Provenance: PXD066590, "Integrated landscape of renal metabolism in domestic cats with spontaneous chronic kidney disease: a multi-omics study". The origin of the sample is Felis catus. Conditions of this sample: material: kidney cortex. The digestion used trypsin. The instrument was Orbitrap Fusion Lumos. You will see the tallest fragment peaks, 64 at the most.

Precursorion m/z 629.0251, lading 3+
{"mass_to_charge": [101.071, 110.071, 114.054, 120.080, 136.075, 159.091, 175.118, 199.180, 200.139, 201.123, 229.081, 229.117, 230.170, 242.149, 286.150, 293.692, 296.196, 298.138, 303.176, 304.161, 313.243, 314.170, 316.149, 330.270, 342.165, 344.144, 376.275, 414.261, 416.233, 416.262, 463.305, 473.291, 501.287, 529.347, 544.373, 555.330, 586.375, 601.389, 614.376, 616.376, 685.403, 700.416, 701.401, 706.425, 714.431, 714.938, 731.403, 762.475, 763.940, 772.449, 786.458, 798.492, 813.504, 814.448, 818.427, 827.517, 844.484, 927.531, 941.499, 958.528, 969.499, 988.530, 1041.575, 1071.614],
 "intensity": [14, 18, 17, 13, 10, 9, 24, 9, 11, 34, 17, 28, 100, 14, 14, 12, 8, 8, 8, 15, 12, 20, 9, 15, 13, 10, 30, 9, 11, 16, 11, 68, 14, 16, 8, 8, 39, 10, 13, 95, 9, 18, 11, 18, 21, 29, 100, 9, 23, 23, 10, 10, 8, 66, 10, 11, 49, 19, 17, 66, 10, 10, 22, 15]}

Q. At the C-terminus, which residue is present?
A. The residue is arginine (R).

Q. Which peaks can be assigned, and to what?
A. 175.12: y1 | 303.18: y2 | 416.26: y3 | 529.35: y4 | 616.38: y5 | 731.40: y6 | 844.48: y7 | 958.53: y8 | 1071.61: y9 | 714.94: y10++ | 772.45: y11++ | 114.05: b1 | 229.08: b2 | 342.17: b3 | 814.45: b5 | 927.53: b6 | 1041.58: b7 | 286.15: y2-NH3 | 941.50: y8-NH3 | 706.43: y10-NH3++ | 763.94: y11-NH3++ | 314.17: a3 | 786.46: a5 | 201.12: int SI | 229.12: int DI | 242.15: int IQ | 298.14: int IDS-H2O | 316.15: int IDS | 344.14: int DID | 473.29: int DK(+229.16) | 586.38: int IDK(+229.16) | 700.42: int DK(+229.16)LN | 701.40: int DIDK(+229.16) | 101.07: Q immonium | 230.17: tag ion

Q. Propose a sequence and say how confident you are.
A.
  (+42.01)-ADIDK(+229.16)LNIDSIIQR (confident)